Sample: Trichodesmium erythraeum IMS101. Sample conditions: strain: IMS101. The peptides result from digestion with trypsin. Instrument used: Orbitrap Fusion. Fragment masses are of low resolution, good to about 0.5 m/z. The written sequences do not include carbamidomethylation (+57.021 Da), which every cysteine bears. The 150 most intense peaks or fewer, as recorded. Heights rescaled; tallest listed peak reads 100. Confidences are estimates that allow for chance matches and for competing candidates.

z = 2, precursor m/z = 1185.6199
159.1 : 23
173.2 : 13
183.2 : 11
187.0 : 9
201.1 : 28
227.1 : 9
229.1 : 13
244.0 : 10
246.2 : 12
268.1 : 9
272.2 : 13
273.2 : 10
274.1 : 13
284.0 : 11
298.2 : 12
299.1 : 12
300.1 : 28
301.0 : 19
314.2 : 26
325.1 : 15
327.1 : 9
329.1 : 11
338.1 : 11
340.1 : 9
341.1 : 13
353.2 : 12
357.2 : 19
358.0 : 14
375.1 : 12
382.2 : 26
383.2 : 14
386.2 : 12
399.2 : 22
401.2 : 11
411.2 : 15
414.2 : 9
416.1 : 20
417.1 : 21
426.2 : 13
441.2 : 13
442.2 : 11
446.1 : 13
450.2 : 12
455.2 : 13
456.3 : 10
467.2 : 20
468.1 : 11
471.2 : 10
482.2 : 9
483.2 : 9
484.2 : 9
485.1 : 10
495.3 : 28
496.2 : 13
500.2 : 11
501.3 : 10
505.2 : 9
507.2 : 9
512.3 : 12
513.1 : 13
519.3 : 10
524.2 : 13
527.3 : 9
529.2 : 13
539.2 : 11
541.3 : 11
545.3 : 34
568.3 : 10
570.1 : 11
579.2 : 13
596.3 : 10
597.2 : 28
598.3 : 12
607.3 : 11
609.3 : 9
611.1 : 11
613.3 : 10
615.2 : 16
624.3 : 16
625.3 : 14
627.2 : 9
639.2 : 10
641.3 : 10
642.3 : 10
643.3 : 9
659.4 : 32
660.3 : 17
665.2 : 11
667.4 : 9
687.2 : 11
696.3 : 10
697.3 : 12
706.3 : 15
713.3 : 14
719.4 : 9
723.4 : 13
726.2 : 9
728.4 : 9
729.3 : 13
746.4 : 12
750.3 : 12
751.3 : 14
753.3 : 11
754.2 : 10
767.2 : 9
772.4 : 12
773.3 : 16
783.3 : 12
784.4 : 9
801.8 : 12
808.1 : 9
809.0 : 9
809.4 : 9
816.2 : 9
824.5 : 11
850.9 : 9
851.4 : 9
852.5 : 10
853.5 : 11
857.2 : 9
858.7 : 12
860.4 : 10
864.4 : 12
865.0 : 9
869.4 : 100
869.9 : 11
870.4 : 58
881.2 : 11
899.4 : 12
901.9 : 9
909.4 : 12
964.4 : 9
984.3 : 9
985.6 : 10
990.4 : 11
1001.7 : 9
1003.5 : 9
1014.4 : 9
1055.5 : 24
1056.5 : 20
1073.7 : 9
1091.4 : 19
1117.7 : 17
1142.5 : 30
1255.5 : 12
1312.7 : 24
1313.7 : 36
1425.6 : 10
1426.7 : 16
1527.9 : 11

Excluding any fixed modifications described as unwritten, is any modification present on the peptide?
Nope.

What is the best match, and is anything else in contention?
SILWNDSEIGISWPINGIEVK (confidence 99%)

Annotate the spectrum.
159.1 [imm(W)], 201.1 [b2], 229.1 [y2-17], 246.2 [y2], 314.2 [b3], 357.2 [y3-18], 375.1 [y3], 482.2 [b4-18], 500.2 [b4], 527.3 [y5-18], 545.3 [y5], 596.3 [b5-18], 597.2 [b5-17], 598.3 [b5-17 13C], 659.4 [y6], 660.3 [y6 13C], 729.3 [b6], 772.4 [y7], 816.2 [b7], 851.4 [y8-18], 852.5 [y8-17], 869.4 [y8], 1055.5 [y9], 1056.5 [y9 13C], 1142.5 [y10], 1312.7 [y12]

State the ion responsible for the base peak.
The signal at m/z 869.4 is annotated y8: the last 8 residues (PINGIEVK), charge 1+.